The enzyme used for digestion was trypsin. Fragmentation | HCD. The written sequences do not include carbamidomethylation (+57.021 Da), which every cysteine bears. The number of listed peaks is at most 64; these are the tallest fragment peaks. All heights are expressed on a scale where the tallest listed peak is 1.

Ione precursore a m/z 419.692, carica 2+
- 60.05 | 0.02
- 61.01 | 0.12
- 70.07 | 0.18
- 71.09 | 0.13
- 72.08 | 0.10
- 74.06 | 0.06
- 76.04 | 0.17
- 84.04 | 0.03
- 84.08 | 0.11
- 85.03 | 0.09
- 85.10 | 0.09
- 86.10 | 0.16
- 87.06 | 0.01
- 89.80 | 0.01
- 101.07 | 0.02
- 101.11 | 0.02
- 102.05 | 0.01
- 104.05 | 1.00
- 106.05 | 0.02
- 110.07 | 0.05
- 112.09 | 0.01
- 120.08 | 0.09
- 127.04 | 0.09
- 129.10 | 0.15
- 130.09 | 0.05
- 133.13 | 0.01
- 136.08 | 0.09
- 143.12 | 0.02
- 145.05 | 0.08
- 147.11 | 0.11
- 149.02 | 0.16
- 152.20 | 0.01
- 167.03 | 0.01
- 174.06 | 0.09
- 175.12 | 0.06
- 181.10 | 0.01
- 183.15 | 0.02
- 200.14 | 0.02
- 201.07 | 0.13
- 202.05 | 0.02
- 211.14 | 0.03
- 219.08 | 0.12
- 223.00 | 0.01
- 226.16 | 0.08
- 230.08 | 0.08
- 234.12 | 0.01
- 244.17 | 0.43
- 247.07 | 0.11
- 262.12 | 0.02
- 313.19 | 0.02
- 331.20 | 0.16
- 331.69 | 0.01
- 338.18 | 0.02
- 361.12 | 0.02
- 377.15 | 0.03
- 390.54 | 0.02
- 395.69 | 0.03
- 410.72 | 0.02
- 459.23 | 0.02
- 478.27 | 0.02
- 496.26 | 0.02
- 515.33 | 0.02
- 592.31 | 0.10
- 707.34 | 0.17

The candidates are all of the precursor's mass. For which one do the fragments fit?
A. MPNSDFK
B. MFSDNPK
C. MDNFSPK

Answer: C
Number of matched b and y ions: 2 for A, 3 for B and 8 for C.

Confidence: very high
What each peak is: imm S = 60.05 | imm P = 70.07 | imm K-NH3 = 84.08 | imm N = 87.06 | imm K = 101.11 | imm M = 104.05 | imm F = 120.08 | y1-H2O = 129.10 | y1-NH3 = 130.09 | y1 = 147.11 | a2 = 219.08 | y2-H2O = 226.16 | int. DN = 230.08 | int. NF-CO = 234.12 | y2 = 244.17 | b2 = 247.07 | int. NF = 262.12 | y3-H2O = 313.19 | y3 = 331.20 | b3 = 361.12 | int. DNF = 377.15 | y4 = 478.27 | y5 = 592.31 | y6 = 707.34